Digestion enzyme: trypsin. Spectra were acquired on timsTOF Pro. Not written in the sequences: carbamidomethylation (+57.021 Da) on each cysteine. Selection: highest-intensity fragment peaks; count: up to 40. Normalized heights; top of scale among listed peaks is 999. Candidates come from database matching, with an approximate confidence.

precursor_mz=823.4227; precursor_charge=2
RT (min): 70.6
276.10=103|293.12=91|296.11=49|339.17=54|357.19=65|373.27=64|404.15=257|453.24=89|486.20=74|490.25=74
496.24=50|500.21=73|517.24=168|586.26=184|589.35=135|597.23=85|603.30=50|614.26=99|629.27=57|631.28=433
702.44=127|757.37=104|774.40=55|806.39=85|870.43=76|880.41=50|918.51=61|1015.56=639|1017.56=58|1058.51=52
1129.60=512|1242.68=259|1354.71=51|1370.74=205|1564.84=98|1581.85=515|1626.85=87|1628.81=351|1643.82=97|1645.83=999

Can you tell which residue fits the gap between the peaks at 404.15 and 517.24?
Between the peaks lies a gap of 113.09, matching leucine or isoleucine (L/I), for which the residue mass is 113.08.

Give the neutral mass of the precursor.
The expression (m/z − 1.00728) × 2 evaluates to 1644.831 Da.

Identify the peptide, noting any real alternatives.
M(+15.99)QQLNPSEISEILK (0.99)

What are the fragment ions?
b2: 276.10
y3: 373.27
b3: 404.15
b4-NH3: 500.21
b4: 517.24
y5: 589.35
b5-NH3: 614.26
b5: 631.28
y6: 702.44
b8-CH4SO: 880.41
y8: 918.51
y9: 1015.56
y10: 1129.60
y11: 1242.68
y12: 1370.74
p: 1645.83

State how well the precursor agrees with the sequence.
Computed m/z 823.4269, giving -5.1 ppm error.

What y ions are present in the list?
y3, y5, y6, y8, y9, y10, y11 and y12.

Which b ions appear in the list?
b2, b3, b4 and b5.

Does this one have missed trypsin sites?
No missed sites.